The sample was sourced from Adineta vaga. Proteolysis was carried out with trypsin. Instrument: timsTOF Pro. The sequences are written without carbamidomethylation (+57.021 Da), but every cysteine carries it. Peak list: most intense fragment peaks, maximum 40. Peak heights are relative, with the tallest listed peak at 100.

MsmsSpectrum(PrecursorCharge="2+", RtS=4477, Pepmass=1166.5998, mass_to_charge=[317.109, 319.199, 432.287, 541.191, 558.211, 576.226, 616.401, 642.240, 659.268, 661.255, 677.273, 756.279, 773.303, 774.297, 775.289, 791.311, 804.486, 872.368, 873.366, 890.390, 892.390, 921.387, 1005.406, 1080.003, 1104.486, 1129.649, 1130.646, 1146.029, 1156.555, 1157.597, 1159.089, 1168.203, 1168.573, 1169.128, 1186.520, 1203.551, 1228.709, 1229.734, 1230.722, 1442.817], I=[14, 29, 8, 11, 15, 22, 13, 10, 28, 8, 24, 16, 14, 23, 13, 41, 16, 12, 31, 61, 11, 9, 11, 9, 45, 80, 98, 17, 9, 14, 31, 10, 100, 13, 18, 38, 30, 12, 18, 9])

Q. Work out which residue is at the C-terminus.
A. Residue: lysine (K).

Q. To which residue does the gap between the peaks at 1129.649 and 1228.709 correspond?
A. They sit 99.060 apart, and that matches valine (V) (residue mass 99.068).

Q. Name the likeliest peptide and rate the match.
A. SNDSTATNVDVVPLDSTALIATK
Reliability: 0.99
Other candidates: n/a

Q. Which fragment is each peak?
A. 1130.646 -> y11 isotope, 1129.649 -> y11, 890.390 -> b9, 1104.486 -> b11, 791.311 -> b8, 1203.551 -> b12, 873.366 -> b9-NH3, 1228.709 -> y12, 319.199 -> y3, 659.268 -> b7-H2O, 677.273 -> b7, 774.297 -> b8-NH3, 576.226 -> b6, 1186.520 -> b12-NH3, 804.486 -> y8, 558.211 -> b6-H2O, 1157.597 -> parent-H2O++, 317.109 -> b3, 773.303 -> b8-H2O, 616.401 -> y6, 872.368 -> b9-H2O, 1005.406 -> b10, 1442.817 -> y14, 432.287 -> y4

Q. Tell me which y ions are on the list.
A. y3, y4, y6, y8, y11, y12 and y14.